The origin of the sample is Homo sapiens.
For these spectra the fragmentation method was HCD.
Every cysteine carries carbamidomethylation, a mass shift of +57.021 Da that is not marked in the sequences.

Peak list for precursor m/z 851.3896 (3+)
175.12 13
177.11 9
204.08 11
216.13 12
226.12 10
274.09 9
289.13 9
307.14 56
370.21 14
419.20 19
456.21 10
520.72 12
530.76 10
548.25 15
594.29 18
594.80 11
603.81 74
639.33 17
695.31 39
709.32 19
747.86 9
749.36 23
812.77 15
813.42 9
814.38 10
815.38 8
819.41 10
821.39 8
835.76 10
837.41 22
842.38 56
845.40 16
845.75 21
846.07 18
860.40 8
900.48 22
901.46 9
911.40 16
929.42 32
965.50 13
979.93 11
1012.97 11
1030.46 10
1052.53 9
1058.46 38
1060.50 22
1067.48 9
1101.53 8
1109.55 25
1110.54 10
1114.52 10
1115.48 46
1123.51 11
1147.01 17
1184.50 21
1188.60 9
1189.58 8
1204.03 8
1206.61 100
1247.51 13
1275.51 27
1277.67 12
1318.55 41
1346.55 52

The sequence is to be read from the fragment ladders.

In neutral form, the 3+ precursor at m/z 851.3896 has a mass of 2551.147 Da.

The y series goes from the C-terminus, and its starting value is water plus a proton (19.018):
y2 307.14: +288.12 = possibly C(+57.02) + K (order not shown)
y? 594.29: +287.15 = possibly M + R (order not shown)
y? 709.32: +115.03 = D
y? 837.41: +128.09 = K
y? 965.50: +128.09 = K
y? 1052.53: +87.03 = S
y? 1109.55: +57.02 = G
y? 1206.61: +97.06 = P
Gap between the last y ion and the whole peptide (MH+): 1345.54 = residues left unassigned

Take a proton (1.007) as the start and read the b series from the N-terminus:
b? 419.20: +418.19 = residues left unassigned
b? 548.25: +129.05 = E
b? 695.31: +147.06 = F
b? 842.38: +147.07 = F
b? 929.42: +87.04 = S
b? 1058.46: +129.04 = E
b? 1115.48: +57.02 = G
b? 1275.51: +160.03 = C(+57.02)
b? 1346.55: +71.04 = A

Putting the steps together: <418.19>EFFSEGCAPGSKKD<287.15><288.12>. This is not a full sequence.

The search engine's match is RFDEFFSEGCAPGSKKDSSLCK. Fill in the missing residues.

418.19 = RFD (calculated 418.196)
287.15 = SSL (calculated 287.148)
288.12 = C(cam)K (calculated 288.126)
The whole peptide comes to 2551.147 Da, against 2551.147 measured.

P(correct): 0.99
Fragment annotation:
216.13,internal-SK
226.12,internal-APG
289.13,y5-NH3²⁺
307.14,y2
370.21,internal-PGSK
419.20,b3
456.21,b7-H2O²⁺
520.72,b8-H2O²⁺
548.25,b4
594.29,y5
594.80,y11-H2O²⁺
603.81,y11²⁺
639.33,y12²⁺
695.31,b5
709.32,y6
747.86,y14²⁺
814.38,a6
819.41,y7-H2O
837.41,y7
842.38,b6
911.40,b7-H2O
929.42,b7
965.50,y8
979.93,b17²⁺
1030.46,a8
1052.53,y9
1058.46,b8
1067.48,y19²⁺
1109.55,y10
1114.52,b20-H2O²⁺
1115.48,b9
1123.51,b20²⁺
1188.60,y11-H2O
1189.58,y11-NH3
1206.61,y11
1247.51,a10
1275.51,b10
1318.55,a11
1346.55,b11